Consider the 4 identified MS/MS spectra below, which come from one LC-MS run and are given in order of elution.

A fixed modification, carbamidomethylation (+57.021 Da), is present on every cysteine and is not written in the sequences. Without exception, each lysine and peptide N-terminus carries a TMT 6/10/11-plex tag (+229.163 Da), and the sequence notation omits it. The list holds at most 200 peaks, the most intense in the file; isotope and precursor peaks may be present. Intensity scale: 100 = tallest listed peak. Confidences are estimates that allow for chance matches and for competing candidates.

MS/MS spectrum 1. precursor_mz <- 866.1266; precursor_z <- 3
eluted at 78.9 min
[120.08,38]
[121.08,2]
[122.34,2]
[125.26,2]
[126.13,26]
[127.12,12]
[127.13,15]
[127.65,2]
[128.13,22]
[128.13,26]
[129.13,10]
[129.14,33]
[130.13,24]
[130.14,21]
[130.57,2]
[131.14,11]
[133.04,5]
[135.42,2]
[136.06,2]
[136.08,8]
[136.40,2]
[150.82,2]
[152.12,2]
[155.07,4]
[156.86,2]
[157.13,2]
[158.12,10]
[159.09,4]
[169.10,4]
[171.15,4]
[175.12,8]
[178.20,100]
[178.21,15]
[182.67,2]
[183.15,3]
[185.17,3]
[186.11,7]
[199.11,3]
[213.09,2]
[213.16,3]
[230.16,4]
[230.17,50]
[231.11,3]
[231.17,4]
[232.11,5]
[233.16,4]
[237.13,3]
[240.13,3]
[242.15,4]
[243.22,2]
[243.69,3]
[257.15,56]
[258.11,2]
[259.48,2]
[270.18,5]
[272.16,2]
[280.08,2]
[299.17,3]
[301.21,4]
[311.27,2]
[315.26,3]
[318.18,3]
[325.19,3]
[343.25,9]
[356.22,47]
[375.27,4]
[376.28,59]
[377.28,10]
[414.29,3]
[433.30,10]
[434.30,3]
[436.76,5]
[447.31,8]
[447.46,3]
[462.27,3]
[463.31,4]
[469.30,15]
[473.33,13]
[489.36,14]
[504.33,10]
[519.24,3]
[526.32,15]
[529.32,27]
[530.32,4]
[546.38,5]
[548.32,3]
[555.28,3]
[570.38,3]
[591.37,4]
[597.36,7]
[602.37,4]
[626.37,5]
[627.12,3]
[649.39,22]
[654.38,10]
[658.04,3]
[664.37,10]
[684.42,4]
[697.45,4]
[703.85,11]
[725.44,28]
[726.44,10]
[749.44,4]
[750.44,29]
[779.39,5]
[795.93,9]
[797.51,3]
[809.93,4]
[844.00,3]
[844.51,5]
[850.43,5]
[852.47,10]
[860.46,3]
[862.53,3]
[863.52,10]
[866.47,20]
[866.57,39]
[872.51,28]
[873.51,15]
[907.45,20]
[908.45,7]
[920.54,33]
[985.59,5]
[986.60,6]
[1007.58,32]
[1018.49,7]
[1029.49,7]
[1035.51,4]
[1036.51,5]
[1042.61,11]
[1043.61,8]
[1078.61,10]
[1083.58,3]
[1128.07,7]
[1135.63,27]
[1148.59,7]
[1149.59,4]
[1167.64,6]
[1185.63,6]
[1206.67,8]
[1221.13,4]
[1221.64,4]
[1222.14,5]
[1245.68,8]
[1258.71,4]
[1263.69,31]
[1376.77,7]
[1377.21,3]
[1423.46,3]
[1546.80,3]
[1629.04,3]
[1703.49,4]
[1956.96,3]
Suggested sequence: LADPVFIGFCVLQGADCGAK
Estimated confidence: near certain, 99%
Modified residues: only the fixed ones
Cleavages seen: 17 of 19
Annotated peaks: y1 376.28, y2 447.31, y3 504.33, y4 664.37, y5 779.39, y6 850.43, y7 907.45, y8 1035.51, y9 1148.59, b1 343.25, b2 414.29, b3 529.32, b4 626.37, b5 725.44, b6 872.51, b7 985.59, b8 1042.61, y8-NH3 1018.49, a1 315.26, a5 697.45, a6 844.51, LQG internal 299.17, FIG internal 318.18, imm(F) 120.08, imm(C(cam)) 133.04, whole tag 230.17, tag reporter 126.13, tag reporter 127.12, tag reporter 127.13, tag reporter 128.13, tag reporter 128.13, tag reporter 129.13, tag reporter 129.14, tag reporter 130.13, tag reporter 130.14, tag reporter 131.14, imm(F) isotope 121.08, whole tag isotope 231.17, y1 isotope 377.28, b3 isotope 530.32, b5 isotope 726.44, b6 isotope 873.51, y7 isotope 908.45, b8 isotope 1043.61, y9 isotope 1149.59

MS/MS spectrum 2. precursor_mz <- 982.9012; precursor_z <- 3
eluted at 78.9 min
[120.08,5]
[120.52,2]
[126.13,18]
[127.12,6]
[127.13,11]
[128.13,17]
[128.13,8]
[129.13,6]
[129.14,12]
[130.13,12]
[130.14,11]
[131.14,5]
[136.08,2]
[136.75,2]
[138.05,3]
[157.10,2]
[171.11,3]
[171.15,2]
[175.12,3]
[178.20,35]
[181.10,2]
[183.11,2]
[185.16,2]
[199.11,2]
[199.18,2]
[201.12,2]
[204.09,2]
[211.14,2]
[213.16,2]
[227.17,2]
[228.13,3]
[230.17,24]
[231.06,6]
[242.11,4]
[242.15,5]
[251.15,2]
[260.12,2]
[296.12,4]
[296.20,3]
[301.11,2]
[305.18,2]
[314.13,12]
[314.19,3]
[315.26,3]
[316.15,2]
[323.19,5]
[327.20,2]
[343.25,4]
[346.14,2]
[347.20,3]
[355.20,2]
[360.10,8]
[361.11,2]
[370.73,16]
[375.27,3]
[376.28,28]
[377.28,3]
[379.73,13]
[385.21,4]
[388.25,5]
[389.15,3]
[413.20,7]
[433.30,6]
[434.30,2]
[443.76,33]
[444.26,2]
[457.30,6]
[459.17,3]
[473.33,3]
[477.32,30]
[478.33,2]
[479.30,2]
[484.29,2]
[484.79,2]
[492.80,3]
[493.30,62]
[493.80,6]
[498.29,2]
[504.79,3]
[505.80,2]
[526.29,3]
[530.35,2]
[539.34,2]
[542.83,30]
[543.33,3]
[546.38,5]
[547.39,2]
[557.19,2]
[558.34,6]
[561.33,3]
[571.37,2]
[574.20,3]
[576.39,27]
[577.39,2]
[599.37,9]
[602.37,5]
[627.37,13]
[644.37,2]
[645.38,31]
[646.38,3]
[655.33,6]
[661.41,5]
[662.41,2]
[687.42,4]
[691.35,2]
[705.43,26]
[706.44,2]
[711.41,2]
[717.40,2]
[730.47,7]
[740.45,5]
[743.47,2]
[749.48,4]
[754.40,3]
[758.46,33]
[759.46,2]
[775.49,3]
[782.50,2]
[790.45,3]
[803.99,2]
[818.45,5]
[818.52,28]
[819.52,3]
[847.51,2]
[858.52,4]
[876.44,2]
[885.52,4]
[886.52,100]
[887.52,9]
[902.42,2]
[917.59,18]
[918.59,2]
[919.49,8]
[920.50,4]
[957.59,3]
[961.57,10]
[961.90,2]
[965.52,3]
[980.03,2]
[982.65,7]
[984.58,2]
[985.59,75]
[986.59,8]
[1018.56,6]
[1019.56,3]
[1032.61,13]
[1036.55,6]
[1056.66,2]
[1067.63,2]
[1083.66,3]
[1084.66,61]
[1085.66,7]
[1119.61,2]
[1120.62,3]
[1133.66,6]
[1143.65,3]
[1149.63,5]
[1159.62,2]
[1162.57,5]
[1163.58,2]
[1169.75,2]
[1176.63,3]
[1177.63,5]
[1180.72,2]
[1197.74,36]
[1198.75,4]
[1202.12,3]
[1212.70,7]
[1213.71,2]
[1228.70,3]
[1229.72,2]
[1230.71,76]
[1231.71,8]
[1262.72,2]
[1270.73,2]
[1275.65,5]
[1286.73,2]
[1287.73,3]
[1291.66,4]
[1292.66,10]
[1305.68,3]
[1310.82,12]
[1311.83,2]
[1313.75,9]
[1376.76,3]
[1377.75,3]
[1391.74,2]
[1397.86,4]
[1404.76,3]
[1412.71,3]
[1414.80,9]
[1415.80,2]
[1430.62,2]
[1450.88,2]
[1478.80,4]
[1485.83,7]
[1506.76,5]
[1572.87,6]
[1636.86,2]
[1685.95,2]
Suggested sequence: LNTSIQVVLLSATM[Oxidation]PTDVLEVTK
Estimated confidence: near certain, 99%
Modified residues: oxidation on M14
Cleavages seen: 22 of 22
Annotated peaks: y1 376.28, y2 477.32, y3 576.39, y4 705.43, y5 818.52, y6 917.59, y7 1032.61, y8 1133.66, y9 1230.71, y10 1377.75, y11 1478.80, y13 1636.86, b1 343.25, b2 457.30, b3 558.34, b4 645.38, b5 758.46, b6 886.52, b7 985.59, b8 1084.66, b9 1197.74, b10 1310.82, b11 1397.86, y4-H2O 687.42, y9-H2O 1212.70, y10-CH4SO 1313.75, y11-CH4SO 1414.80, y12-CH4SO 1485.83, y13-CH4SO 1572.87, y14-CH4SO 1685.95, b4-H2O 627.37, b5-H2O 740.45, b8-NH3 1067.63, b9-NH3 1180.72, b12-H2O 1450.88, a1 315.26, a3 530.35, a5 730.47, a6 858.52, a7 957.59, a8 1056.66, a9 1169.75, prec-CH4SO 3+ 961.57, PT-CO internal 171.11, PT-H2O internal 181.10, SI-H2O internal 183.11, VL-CO internal 185.16, PT internal 199.11, LL-CO internal 199.18, SI internal 201.12, VL internal 213.16, LL internal 227.17, QV internal 228.13, SAT-H2O internal 242.11, IQ internal 242.15, SAT internal 260.12, PTD-H2O internal 296.12, PTD internal 314.13, TDV internal 316.15, QVV internal 327.20, TM[Oxidation]P internal 346.14, PTDV internal 413.20, PTDVL internal 526.29, PTDVLE internal 655.33, whole tag 230.17, tag reporter 126.13, tag reporter 127.12, tag reporter 127.13, tag reporter 128.13, tag reporter 128.13, tag reporter 129.13, tag reporter 129.14, tag reporter 130.13, tag reporter 130.14, tag reporter 131.14, y1 isotope 377.28, y2 isotope 478.33, y3 isotope 577.39, b4 isotope 646.38, y4 isotope 706.44, b5 isotope 759.46, y5 isotope 819.52, b6 isotope 887.52, y6 isotope 918.59, prec-CH4SO 3+ isotope 961.90, b7 isotope 986.59, b8 isotope 1085.66, b9 isotope 1198.75, y9-H2O isotope 1213.71, y9 isotope 1231.71, b10 isotope 1311.83, y11-CH4SO isotope 1415.80

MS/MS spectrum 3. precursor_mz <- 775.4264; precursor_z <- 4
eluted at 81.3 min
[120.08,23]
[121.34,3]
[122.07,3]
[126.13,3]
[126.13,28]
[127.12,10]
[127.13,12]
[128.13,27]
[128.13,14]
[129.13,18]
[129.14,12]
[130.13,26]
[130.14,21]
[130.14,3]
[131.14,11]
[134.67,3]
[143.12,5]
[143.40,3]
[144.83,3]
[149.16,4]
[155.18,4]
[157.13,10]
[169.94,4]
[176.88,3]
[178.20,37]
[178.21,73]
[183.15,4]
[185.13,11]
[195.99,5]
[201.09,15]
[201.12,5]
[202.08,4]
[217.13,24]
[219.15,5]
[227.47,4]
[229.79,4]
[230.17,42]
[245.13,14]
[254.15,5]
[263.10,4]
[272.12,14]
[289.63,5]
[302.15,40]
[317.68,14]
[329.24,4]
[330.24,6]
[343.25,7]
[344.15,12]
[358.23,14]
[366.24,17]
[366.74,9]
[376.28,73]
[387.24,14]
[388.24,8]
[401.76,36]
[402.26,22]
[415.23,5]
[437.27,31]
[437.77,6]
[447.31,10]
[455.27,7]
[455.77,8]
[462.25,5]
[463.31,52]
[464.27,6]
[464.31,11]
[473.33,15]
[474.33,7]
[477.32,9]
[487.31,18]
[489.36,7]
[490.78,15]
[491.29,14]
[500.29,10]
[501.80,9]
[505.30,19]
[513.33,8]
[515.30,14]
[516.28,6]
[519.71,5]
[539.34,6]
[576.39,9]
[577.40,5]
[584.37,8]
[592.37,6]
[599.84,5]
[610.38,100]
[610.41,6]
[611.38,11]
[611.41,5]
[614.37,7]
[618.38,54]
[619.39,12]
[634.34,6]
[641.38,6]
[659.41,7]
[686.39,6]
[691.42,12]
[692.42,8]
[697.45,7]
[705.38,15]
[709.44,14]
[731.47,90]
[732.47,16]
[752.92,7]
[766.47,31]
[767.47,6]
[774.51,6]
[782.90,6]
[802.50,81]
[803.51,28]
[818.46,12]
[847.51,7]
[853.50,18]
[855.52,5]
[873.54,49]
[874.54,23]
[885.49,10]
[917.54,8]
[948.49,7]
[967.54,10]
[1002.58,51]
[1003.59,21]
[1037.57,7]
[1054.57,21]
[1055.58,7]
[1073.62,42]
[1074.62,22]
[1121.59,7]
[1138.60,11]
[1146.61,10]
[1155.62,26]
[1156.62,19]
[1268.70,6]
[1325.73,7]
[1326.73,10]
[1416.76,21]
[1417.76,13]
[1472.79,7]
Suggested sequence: QFLLAAEAIDDIPFGITSNSGVFSK
Estimated confidence: near certain, 99%
Modified residues: only the fixed ones
Cleavages seen: 21 of 24
Annotated peaks: y1 376.28, y2 463.31, y3 610.38, y4 709.44, y5 766.47, y6 853.50, y7 967.54, y8 1054.57, y9 1155.62, y10 1268.70, y11 1325.73, y12 1472.79, b1 358.23, b2 505.30, b3 618.38, b4 731.47, b5 802.50, b6 873.54, b7 1002.58, b8 1073.62, b11 1416.76, y3-H2O 592.37, y9-NH3 1138.60, y16-NH3 2+ 948.49, a1 330.24, a5 774.51, LA-CO internal 157.13, LA internal 185.13, AE internal 201.09, SN internal 202.08, PF-CO internal 217.13, PF internal 245.13, AAE internal 272.12, PFG internal 302.15, IDD internal 344.15, IPFG internal 415.23, PFGIT internal 516.28, imm(F) 120.08, whole tag 230.17, tag reporter 126.13, tag reporter 126.13, tag reporter 127.12, tag reporter 127.13, tag reporter 128.13, tag reporter 128.13, tag reporter 129.13, tag reporter 129.14, tag reporter 130.13, tag reporter 130.14, tag reporter 130.14, tag reporter 131.14, y2 isotope 464.31, y3 isotope 611.38, b3 isotope 619.39, b4 isotope 732.47, y5 isotope 767.47, b5 isotope 803.51, b6 isotope 874.54, b7 isotope 1003.59, y8 isotope 1055.58, b8 isotope 1074.62, y9 isotope 1156.62, y11 isotope 1326.73, b11 isotope 1417.76

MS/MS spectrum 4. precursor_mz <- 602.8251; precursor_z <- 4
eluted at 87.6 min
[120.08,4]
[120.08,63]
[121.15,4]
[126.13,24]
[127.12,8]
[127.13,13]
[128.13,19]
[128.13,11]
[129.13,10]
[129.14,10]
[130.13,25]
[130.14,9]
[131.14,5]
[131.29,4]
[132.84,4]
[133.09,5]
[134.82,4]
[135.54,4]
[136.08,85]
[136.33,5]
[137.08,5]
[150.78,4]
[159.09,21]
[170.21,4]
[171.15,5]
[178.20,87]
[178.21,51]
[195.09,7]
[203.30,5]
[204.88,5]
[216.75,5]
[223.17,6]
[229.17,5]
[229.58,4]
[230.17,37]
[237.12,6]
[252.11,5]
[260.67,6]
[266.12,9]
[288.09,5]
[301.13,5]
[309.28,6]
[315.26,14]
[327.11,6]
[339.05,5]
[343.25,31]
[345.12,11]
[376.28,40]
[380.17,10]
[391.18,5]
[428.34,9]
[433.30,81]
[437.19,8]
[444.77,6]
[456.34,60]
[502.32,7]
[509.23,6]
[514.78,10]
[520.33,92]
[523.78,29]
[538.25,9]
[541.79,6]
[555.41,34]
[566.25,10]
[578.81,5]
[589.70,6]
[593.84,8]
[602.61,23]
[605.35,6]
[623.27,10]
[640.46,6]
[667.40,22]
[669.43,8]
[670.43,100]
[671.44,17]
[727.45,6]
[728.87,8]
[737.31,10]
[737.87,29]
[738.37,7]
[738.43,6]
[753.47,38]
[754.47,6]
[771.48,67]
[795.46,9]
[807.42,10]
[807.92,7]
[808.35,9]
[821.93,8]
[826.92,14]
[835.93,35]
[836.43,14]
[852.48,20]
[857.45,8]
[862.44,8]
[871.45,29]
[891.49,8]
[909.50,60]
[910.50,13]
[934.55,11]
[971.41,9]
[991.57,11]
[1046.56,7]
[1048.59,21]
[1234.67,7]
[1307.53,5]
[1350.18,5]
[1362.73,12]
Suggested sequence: IIVDTYGGWGAHGGGAFSGK
Estimated confidence: near certain, 99%
Modified residues: only the fixed ones
Cleavages seen: 18 of 19
Annotated peaks: y1 376.28, y2 433.30, y3 520.33, y3 2+ 260.67, y4 667.40, y5 738.43, y6 795.46, y7 852.48, y8 909.50, y9 1046.56, y9 2+ 523.78, y14 2+ 737.87, b1 343.25, b2 456.34, b3 555.41, b4 670.43, b5 771.48, b6 934.55, b7 991.57, b8 1048.59, b9 1234.67, b11 1362.73, b14 2+ 807.42, b15 2+ 835.93, b16 2+ 871.45, y3-H2O 502.32, y8-H2O 891.49, y9-H2O 2+ 514.78, y11-H2O 2+ 578.81, y14-H2O 2+ 728.87, b5-H2O 753.47, b15-H2O 2+ 826.92, b16-H2O 2+ 862.44, a1 315.26, a2 428.34, HG internal 195.09, HGG internal 252.11, GAH internal 266.12, GGW internal 301.13, imm(F) 120.08, imm(Y) 136.08, imm(W) 159.09, whole tag 230.17, tag reporter 126.13, tag reporter 127.12, tag reporter 127.13, tag reporter 128.13, tag reporter 128.13, tag reporter 129.13, tag reporter 129.14, tag reporter 130.13, tag reporter 130.14, tag reporter 131.14, imm(Y) isotope 137.08, b4 isotope 671.44, y14 2+ isotope 738.37, b5-H2O isotope 754.47, b14 2+ isotope 807.92, b15 2+ isotope 836.43, y8 isotope 910.50

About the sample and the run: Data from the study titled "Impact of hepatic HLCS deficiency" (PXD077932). Taxonomy: Mus musculus. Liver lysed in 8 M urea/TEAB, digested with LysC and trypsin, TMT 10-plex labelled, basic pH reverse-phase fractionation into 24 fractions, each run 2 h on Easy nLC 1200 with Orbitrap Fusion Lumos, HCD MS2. Sample conditions: run type: fraction series; material: liver; genotype: Hlcs floxed; time: 24 h fasted; tmt mix: eGFP-injected control and iCre-injected Hlcs liver knockout; fraction: 12. Enzymatic digestion was performed using trypsin. Recorded with HCD fragmentation (instrument: Orbitrap Fusion Lumos).